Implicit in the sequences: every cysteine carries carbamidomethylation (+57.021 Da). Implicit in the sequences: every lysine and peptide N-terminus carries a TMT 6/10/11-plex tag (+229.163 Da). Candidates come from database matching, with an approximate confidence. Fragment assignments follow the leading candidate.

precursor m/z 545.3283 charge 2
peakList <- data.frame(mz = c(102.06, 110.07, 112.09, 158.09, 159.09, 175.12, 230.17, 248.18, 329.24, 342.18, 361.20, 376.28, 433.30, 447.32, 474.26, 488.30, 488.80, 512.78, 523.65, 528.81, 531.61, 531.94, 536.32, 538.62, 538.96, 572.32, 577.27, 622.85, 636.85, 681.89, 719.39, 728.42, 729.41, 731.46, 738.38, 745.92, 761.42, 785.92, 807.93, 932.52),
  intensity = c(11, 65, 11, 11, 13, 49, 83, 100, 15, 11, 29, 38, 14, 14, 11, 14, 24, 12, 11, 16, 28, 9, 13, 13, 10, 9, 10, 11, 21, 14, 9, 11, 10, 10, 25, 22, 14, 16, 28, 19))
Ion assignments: y1 +R 175.12; y7 761.42; b1 +V 329.24; b5 731.46; y1-NH3 158.09; y3-NH3 342.18; precursor-H2O^2+ 536.32; immonium R-NH3 112.09; whole tag 230.17
Call: VLTTSPSR, 0.90
Modifications: only the fixed ones; Formula: C44[13C]4H85N12[15N]O15; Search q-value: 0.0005; Protein: Pleckstrin homology-like domain, family B, member 1 (Phldb1, A0ABK0LXJ5); Protein positions: 531-538; Taxon: Rattus norvegicus

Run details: The sample is from Rattus norvegicus. Conditions of this sample: material: adenohypophysis; multiplexed conditions: negative control and GnRH (gonadorelin) treated. Cleavage enzyme: trypsin. Spectra were recorded on Q Exactive HF using HCD fragmentation.